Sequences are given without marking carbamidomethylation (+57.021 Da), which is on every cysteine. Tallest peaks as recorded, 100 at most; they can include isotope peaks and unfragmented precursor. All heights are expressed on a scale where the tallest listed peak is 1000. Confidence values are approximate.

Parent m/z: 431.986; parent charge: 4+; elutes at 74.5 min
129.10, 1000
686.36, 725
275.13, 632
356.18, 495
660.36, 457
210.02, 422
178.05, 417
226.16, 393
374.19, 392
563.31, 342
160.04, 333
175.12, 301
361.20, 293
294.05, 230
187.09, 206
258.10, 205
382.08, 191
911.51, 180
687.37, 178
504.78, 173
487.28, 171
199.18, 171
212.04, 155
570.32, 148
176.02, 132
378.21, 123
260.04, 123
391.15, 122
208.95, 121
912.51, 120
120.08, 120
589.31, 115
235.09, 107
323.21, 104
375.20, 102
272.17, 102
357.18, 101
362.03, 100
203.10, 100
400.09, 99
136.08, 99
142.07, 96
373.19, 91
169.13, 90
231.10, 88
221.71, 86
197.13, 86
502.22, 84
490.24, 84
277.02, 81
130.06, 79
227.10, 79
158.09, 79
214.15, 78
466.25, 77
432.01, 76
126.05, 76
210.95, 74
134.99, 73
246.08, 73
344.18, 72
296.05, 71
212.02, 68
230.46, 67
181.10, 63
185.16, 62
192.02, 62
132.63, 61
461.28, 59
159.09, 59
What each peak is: 175.12 (y1 +R) | 361.20 (y2 +W) | 490.24 (y3 +E) | 589.31 (y4 +V) | 686.36 (y5 +P) | 911.51 (y7 +PK) | 504.78 (y8(2+) +P) | 275.13 (b2 +HH) | 374.19 (b3 +V) | 487.28 (b4 +L) | 158.09 (y1-17) | 344.18 (y2-17) | 356.18 (b3-18) | 570.32 (b5-18) | 323.21 (int PPK) | 159.09 (Imm-W) | 375.20 (b3+i) | 687.37 (y5+i) | 912.51 (y7+i)
Plausible peptides: {"HHVLTEPPKPVEWR": "99%"}
PTMs: none
Calculated mass: 1723.9158 Da
Cleavages seen: 10 of 13
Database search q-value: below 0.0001
Protein's organism: Leishmania tarentolae
Precursor neutral mass: 1723.915 Da
Apparently also in the isolation window: MMQLMPPGHPR, charge 3, m/z 432.21; its peaks: 272.17 (y2) | 391.15 (b3) | 466.25 (y4) | 563.31 (y5) | 660.36 (y6)

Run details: Species listed for the study: Leishmania tarentolae and Trypanosoma cruzi cruzi. Peptides were produced with trypsin as the protease. Mass spectrometer Q Exactive, fragmentation HCD.